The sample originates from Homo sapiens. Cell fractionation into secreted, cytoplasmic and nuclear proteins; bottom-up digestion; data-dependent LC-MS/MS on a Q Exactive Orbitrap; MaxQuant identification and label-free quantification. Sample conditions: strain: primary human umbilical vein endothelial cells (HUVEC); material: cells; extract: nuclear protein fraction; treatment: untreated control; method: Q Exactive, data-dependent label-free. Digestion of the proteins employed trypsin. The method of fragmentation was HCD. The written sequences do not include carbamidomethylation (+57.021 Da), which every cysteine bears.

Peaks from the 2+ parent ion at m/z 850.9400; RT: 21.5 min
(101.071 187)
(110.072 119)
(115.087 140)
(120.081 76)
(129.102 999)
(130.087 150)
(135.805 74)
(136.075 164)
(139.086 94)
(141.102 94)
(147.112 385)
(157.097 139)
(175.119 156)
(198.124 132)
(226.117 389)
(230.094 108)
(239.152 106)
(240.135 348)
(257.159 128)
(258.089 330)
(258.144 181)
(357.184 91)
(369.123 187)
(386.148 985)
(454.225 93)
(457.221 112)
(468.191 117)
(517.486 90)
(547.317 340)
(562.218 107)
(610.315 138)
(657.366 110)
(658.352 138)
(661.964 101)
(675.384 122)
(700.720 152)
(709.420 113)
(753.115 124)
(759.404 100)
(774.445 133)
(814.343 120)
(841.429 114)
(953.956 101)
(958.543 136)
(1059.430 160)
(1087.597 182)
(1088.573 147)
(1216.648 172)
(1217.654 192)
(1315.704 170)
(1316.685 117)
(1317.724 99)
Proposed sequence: CPQVEEAIVQSGQKK
How sure: near certain, 99%
Competing matches: none
Modifications: only the fixed ones; Precursor error: +5.4 ppm; Bonds covered: 9 of 14; Protein: Guanine nucleotide-binding protein-like 3 (GNL3, Q9BVP2); Position in protein: 158-172
Assignments:
(101.071 187) Imm-Q
(110.072 119) none
(115.087 140) none
(120.081 76) none
(129.102 999) y1-H2O+
(130.087 150) y1-NH3+
(135.805 74) none
(136.075 164) none
(139.086 94) none
(141.102 94) none
(147.112 385) y1+
(157.097 139) none
(175.119 156) none
(198.124 132) none
(226.117 389) none
(230.094 108) a2+
(239.152 106) none
(240.135 348) none
(257.159 128) none
(258.089 330) b2+
(258.144 181) none
(357.184 91) none
(369.123 187) b3-NH3+
(386.148 985) b3+
(454.225 93) int. PQVE
(457.221 112) none
(468.191 117) b4-NH3+
(517.486 90) none
(547.317 340) y5+
(562.218 107) none
(610.315 138) none
(657.366 110) y6-H2O+
(658.352 138) y12++
(661.964 101) none
(675.384 122) y6+
(700.720 152) none
(709.420 113) none
(753.115 124) none
(759.404 100) none
(774.445 133) y7+
(814.343 120) b7+
(841.429 114) none
(953.956 101) none
(958.543 136) none
(1059.430 160) none
(1087.597 182) y10+
(1088.573 147) none
(1216.648 172) y11+
(1217.654 192) y11+ iso1
(1315.704 170) y12+
(1316.685 117) none
(1317.724 99) none